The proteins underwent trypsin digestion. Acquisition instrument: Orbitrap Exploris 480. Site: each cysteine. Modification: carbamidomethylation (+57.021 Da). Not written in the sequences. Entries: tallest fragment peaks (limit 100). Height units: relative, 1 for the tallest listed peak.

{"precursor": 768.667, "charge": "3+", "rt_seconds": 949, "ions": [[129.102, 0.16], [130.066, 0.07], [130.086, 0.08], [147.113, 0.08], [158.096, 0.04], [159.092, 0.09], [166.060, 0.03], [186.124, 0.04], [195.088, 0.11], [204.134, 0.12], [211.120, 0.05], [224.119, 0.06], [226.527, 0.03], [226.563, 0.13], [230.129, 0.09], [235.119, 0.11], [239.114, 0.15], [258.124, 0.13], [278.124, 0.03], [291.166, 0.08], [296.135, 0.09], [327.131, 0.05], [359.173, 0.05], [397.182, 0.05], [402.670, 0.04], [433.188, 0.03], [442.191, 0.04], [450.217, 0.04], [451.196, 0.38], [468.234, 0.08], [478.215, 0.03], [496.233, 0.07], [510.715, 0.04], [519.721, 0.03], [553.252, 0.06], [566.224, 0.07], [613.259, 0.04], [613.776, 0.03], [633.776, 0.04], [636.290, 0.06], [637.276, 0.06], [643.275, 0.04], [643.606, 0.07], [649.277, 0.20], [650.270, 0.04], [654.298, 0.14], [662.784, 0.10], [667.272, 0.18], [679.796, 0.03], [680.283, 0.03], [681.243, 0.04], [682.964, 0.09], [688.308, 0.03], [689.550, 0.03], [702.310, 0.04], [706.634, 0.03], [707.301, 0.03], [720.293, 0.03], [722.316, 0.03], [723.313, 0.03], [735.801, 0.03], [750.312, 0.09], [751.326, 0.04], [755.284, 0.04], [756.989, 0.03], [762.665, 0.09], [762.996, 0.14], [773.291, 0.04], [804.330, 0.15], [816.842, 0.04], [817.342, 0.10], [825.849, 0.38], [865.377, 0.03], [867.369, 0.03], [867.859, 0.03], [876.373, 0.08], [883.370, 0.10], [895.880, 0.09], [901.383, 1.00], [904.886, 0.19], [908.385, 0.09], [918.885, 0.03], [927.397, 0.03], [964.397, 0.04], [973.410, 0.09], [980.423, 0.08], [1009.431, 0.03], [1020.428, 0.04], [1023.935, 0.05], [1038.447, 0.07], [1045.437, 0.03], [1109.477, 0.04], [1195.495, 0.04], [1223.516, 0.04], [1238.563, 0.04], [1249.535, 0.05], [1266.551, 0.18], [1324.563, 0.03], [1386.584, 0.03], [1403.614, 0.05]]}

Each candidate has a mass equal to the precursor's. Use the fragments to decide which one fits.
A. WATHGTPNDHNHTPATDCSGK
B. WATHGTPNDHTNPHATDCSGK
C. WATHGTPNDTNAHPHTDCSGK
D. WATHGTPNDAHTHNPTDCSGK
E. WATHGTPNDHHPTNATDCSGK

Final answer: C, WATHGTPNDTNAHPHTDCSGK. Counting the matched b and y ions gives 21 for A, 21 for B, 32 for C, 21 for D and 21 for E.

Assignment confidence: firm, 99%
Peak annotations:
- y8, 901.383
- y4, 451.196
- y15^2, 825.849
- y18^3, 649.277
- y17^2, 904.886
- b12, 1266.551
- y6, 667.272
- y1-H2O, 129.102
- internal TH, 239.114
- y7, 804.330
- b6, 654.298
- parent-NH3^3, 762.996
- b2, 258.124
- y2, 204.134
- internal HG, 195.088
- internal HP, 235.119
- y12^2, 662.784
- y8-H2O, 883.370
- y15-NH3^2, 817.342
- internal THG, 296.135
- y19^3, 682.964
- immonium W, 159.092
- y17-H2O^2, 895.880
- y18^2, 973.410
- a2, 230.129
- parent-H2O^3, 762.665
- y16^2, 876.373
- a4, 468.234
- y1, 147.113
- b9, 980.423
- y1-NH3, 130.086
- y3, 291.166
- y9, 1038.447
- b4, 496.233
- y5, 566.224
- b6-H2O, 636.290
- b5, 553.252
- b3, 359.173
- internal THGT, 397.182
- internal TH-CO, 211.120
- y19^2, 1023.935
- internal PND, 327.131
- b13, 1403.614
- b12-NH3, 1249.535
- y11, 1223.516
- y9-H2O, 1020.428
- b13^2, 702.310
- y8-H2O^2, 442.191
- y2-H2O, 186.124
- internal PNDTNA, 613.259
- y18-H2O^2, 964.397
- y10, 1109.477
- b12^2, 633.776
- y7^2, 402.670
- y15-H2O^2, 816.842
- y9-H2O^2, 510.715
- y12, 1324.563
- y9^2, 519.721
- y16-H2O^2, 867.369
- y4-H2O, 433.188
- b13-NH3, 1386.584
- b4-H2O, 478.215
- y16-NH3^2, 867.859
- b17^2, 927.397
- internal THG-H2O, 278.124
- b17-NH3^2, 918.885
- y13^2, 720.293